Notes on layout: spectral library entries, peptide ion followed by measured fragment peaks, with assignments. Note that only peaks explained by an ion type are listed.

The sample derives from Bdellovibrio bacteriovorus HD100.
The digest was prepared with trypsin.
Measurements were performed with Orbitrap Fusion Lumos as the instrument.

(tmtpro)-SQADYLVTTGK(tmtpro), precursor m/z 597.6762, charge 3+
136.075 33 immonium Y
201.123 2 internal VT
203.102 2 internal TT
296.196 2 y3-H2O++
305.215 3 tag ion
392.245 5 b1
451.319 15 y1
508.341 55 y2
520.304 13 b2
591.337 8 b3
609.388 29 y3
692.419 2 y4-H2O
706.368 100 b4
710.435 39 y4
809.506 9 y5
841.435 9 a5
869.430 82 b5
954.519 4 a6
982.514 30 b6
1081.584 3 b7
Probability: 99%

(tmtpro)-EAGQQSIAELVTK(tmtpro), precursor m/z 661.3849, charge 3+
201.086 10 internal AE
201.123 4 internal SI
305.214 4 tag ion
314.170 8 internal IAE
434.257 12 b1
451.319 44 y1
505.294 17 b2
552.367 100 y2
562.314 16 b3
651.435 47 y3
690.373 39 b4
764.518 14 y4
818.431 20 b5
887.452 41 b6-H2O
893.560 8 y5
905.463 32 b6
964.599 10 y6
1000.538 4 b7-H2O
1018.547 12 b7
1089.583 5 b8
1218.627 11 b9
Probability: 99%